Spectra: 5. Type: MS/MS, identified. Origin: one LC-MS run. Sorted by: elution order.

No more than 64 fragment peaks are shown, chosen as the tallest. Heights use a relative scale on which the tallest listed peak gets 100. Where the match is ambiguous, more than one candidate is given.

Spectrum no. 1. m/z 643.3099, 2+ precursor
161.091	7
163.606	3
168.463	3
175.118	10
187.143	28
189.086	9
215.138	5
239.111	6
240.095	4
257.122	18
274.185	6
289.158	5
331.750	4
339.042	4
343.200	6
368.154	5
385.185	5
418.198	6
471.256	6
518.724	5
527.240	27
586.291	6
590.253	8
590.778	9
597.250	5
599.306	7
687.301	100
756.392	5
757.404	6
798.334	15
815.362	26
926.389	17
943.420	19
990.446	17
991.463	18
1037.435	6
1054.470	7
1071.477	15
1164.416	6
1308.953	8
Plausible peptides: {"TLQQQPGDQ(deam)NR": 0.85, "TLQQQPGDQN(deam)R": 0.10}
The doubt is over which residue is modified.
Calculated monoisotopic mass: 1284.6058 Da
Identified fragments (top candidate): 175.118 = y1, 187.143 = a2, 215.138 = b2, 257.122 = internal QQ, 289.158 = y2, 343.200 = b3, 418.198 = y3, 471.256 = b4, 527.240 = y9-H2O++, 590.253 = y5, 599.306 = b5, 687.301 = y6, 798.334 = y7-NH3, 815.362 = y7, 926.389 = y8-NH3, 943.420 = y8, 1054.470 = y9-NH3, 1071.477 = y9

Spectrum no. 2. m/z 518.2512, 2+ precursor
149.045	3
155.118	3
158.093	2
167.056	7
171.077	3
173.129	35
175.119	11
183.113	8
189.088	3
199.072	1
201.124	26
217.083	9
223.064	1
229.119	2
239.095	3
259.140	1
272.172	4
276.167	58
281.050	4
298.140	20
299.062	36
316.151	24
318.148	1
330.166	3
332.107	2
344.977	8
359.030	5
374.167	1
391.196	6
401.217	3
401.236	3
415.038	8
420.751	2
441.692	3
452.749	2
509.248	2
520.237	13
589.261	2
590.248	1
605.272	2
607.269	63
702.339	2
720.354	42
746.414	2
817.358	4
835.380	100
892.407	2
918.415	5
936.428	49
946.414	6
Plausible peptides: {"VTN(deam)LSEDTR": 0.99}
Calculated monoisotopic mass: 1034.4880 Da
Identified fragments: 158.093 = y1-NH3, 173.129 = a2, 175.119 = y1, 183.113 = b2-H2O, 189.088 = internal TN(deam)-CO, 199.072 = internal TN(deam)-H2O, 201.124 = b2, 217.083 = internal TN(deam), 229.119 = internal N(deam)L, 259.140 = y2-NH3, 276.167 = y2, 298.140 = b3-H2O, 316.151 = b3, 330.166 = internal TN(deam)L, 332.107 = internal SED, 374.167 = y3-NH3, 391.196 = y3, 509.248 = p-H2O++, 520.237 = y4, 589.261 = y5-H2O, 590.248 = y5-NH3, 607.269 = y5, 702.339 = y6-H2O, 720.354 = y6, 835.380 = y7, 918.415 = y8-H2O, 936.428 = y8

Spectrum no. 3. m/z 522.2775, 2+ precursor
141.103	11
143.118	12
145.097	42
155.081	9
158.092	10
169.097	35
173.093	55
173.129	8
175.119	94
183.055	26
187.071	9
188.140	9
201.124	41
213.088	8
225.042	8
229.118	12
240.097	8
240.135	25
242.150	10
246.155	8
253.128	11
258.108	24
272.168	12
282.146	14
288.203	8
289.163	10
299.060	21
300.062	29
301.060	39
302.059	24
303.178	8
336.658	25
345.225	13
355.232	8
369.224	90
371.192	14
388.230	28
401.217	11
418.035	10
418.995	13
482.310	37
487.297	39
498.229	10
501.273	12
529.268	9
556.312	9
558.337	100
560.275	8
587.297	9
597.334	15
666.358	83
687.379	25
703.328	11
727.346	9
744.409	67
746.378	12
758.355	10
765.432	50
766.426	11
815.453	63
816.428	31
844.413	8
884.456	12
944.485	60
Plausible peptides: {"(ac)-VSAGEAVVNR": 0.99}
Calculated monoisotopic mass: 1042.5407 Da
Identified fragments: 158.092 = y1-NH3, 175.119 = y1, 201.124 = a2, 229.118 = b2, 240.097 = internal AGE-H2O, 258.108 = internal AGE, 282.146 = b3-H2O, 289.163 = y2, 388.230 = y3, 487.297 = y4, 558.337 = y5, 687.379 = y6, 744.409 = y7, 884.456 = y9-H2O

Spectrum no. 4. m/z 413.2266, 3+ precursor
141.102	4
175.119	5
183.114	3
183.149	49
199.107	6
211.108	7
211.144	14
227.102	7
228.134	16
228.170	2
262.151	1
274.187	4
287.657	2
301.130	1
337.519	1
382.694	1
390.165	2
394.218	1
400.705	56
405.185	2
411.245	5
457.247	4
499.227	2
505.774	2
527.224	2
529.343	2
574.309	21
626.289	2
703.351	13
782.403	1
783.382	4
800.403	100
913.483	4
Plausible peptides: {"(ac)-GKPLPEYHVR": 0.99}
Calculated monoisotopic mass: 1236.6615 Da
Identified fragments: 175.119 = y1, 183.149 = internal PL-CO, 199.107 = internal PE-CO, 211.108 = b2-NH3, 211.144 = internal PL, 227.102 = internal PE, 228.134 = b2, 274.187 = y2, 287.657 = y4++, 301.130 = internal YH, 337.519 = y8+++, 390.165 = internal PEY, 394.218 = y3-NH3, 400.705 = y6++, 411.245 = y3, 457.247 = y7++, 505.774 = y8++, 527.224 = internal PEYH, 574.309 = y4, 626.289 = internal PEYHV, 703.351 = y5, 783.382 = y6-NH3, 800.403 = y6, 913.483 = y7

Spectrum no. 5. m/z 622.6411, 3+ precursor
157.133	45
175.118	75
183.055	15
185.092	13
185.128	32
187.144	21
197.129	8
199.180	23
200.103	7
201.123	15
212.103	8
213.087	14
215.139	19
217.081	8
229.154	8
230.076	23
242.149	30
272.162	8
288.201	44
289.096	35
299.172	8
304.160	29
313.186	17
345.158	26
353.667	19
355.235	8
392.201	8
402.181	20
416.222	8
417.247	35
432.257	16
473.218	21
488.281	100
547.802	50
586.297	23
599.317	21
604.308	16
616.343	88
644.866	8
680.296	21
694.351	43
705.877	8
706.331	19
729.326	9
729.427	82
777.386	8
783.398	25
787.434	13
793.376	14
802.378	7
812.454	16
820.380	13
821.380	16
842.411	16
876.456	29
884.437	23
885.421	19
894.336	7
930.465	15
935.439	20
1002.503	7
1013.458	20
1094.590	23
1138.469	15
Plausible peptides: {"ALC(cam)QITDSTM(ox)LQAIER": 0.99}
Calculated monoisotopic mass: 1864.9023 Da
Identified fragments: 157.133 = a2, 175.118 = y1, 185.128 = b2, 187.144 = internal IT-CO, 197.129 = internal IT-H2O, 200.103 = internal QA, 215.139 = internal IT, 217.081 = internal TD, 242.149 = internal QI, 289.096 = internal C(cam)Q, 304.160 = y2, 313.186 = internal LQA, 345.158 = b3, 402.181 = internal LC(cam)Q, 417.247 = y3, 473.218 = b4, 488.281 = y4, 586.297 = b5, 599.317 = y5-NH3, 616.343 = y5, 729.427 = y6, 802.378 = b7, 876.456 = y7

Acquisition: The biological source of the sample is Homo sapiens. A COFRADIC protocol is applied to enrich ubiquitinated peptides from a native human Jurkat cell lysate and map endogenous ubiquitination sites without tagged ubiquitin or remnant antibodies. A single lysate was processed and its COFRADIC fractions were analysed separately by LC-MS/MS. Protein amino groups acetylated, ubiquitin removed by USP2 catalytic core, freed lysine amines chemically tagged; ubiquitinated peptides isolated by COFRADIC fractionation; LC-MS/MS on Q Exactive. Sample conditions: run type: fraction series; strain: Jurkat; material: cell lysate; extract: ubiquitinated peptides (COFRADIC enrichment); method: Q Exactive. Peptides were produced with trypsin as the protease. Note that fragmentation was by HCD.